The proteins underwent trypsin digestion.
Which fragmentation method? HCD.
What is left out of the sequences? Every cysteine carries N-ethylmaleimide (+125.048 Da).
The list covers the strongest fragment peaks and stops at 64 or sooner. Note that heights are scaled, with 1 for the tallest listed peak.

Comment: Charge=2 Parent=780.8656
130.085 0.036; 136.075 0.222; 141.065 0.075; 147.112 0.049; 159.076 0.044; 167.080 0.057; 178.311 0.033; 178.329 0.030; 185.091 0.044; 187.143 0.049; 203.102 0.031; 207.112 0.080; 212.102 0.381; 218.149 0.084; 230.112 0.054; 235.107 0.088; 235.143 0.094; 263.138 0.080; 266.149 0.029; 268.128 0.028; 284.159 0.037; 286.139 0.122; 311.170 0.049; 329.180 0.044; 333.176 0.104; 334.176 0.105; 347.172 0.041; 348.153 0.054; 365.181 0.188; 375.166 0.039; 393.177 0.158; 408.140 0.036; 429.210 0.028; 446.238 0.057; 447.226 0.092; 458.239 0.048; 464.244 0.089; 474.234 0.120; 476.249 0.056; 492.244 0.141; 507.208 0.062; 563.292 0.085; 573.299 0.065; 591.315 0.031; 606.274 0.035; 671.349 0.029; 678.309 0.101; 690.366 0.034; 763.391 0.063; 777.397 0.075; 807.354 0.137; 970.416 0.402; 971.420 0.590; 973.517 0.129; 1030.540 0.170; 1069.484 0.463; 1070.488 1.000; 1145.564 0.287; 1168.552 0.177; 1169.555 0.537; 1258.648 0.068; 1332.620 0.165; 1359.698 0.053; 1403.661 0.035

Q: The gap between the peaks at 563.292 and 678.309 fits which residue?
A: Observed difference: 115.017. Matching residue: aspartate (D). Residue mass: 115.027.

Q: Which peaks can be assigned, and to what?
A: y1 at 147.112, y2 at 218.149, y3 at 333.176, y5 at 563.292, y6 at 678.309, y7 at 807.354, y8 at 970.416, y9 at 1069.484, y10 at 1168.552, b2 at 159.076, b3 at 230.112, b4 at 393.177, b5 at 492.244, b6 at 591.315, y1-NH3 at 130.085, b2-H2O at 141.065, b3-H2O at 212.102, b4-H2O at 375.166, b5-H2O at 474.234, b6-H2O at 573.299, a4 at 365.181, int. AYV at 334.176, int. YED at 408.140, int. VYED at 507.208, Imm-Y at 136.075

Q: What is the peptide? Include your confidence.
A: GTAYVVYEDVMDAK (secure, 99%)